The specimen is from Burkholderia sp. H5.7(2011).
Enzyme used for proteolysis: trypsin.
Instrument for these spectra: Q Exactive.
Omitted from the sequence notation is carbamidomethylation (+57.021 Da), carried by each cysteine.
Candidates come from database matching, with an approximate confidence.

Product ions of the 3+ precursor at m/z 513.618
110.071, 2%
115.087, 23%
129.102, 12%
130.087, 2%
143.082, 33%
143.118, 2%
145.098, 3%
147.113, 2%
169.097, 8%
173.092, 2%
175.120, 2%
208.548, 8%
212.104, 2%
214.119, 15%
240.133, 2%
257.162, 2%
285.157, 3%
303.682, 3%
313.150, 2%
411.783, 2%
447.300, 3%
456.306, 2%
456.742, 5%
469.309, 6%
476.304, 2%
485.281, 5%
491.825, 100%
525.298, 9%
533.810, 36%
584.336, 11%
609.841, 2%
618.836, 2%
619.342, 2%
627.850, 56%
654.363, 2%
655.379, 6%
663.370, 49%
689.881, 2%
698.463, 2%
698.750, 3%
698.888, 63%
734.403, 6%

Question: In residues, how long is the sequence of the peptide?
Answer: 16 amino acid residues.

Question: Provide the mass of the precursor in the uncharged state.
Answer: 1537.832 Da, from (m/z − 1.00728) × 3.

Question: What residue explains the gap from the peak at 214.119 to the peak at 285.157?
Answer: The spacing comes out at 71.038. That corresponds to alanine (A), residue mass 71.037.

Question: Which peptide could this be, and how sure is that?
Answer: AAAASTPASRPPKRSA, confident

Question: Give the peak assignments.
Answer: 698.888 -> y14^2, 627.850 -> y12^2, 663.370 -> y13^2, 533.810 -> y10^2, 143.082 -> b2, 115.087 -> a2, 214.119 -> b3, 584.336 -> y11^2, 525.298 -> y10-NH3^2, 169.097 -> int PA, 734.403 -> y15^2, 485.281 -> y9^2, 285.157 -> b4, 257.162 -> a4, 689.881 -> y14-H2O^2, 654.363 -> y13-H2O^2, 619.342 -> y12-NH3^2

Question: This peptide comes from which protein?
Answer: Alginate biosynthesis protein AlgP (WK67_18980, A0AAU8UZC6, Burkholderia ubonensis), residues 242 to 257.

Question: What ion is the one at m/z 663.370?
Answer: The m/z 663.370 peak is y13^2, meaning the last 13 residues (ASTPASRPPKRSA), charge 2+.

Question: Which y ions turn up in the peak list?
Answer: y9, y10, y11, y12, y13, y14 and y15.

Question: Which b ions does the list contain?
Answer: b2, b3 and b4.